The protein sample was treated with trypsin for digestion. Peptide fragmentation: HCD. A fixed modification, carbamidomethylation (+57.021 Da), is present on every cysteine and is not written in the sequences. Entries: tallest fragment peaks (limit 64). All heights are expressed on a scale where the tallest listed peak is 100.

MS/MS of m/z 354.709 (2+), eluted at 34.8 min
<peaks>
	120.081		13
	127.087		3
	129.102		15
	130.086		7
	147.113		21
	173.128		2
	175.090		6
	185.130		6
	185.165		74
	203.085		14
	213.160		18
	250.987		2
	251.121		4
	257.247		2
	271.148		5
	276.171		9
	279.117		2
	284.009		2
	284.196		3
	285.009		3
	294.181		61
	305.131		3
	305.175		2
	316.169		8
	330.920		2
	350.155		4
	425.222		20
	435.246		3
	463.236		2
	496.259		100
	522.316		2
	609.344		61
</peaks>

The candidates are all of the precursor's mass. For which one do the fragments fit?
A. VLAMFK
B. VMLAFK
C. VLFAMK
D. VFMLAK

Result: A, VLAMFK. The matched b and y ions number 8 for A, 4 for B, 5 for C and 3 for D.

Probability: 0.99
Annotation: {"imm F": 120.081, "y1-H2O": 129.102, "y1-NH3": 130.086, "y1": 147.113, "int AM-CO": 175.090, "int LA": 185.130, "a2": 185.165, "int AM": 203.085, "b2": 213.160, "int MF-CO": 251.121, "y2-H2O": 276.171, "int MF": 279.117, "b3": 284.196, "y2": 294.181, "y5^2": 305.175, "int LAM": 316.169, "int AMF": 350.155, "y3": 425.222, "int LAMF": 463.236, "y4": 496.259, "y5": 609.344}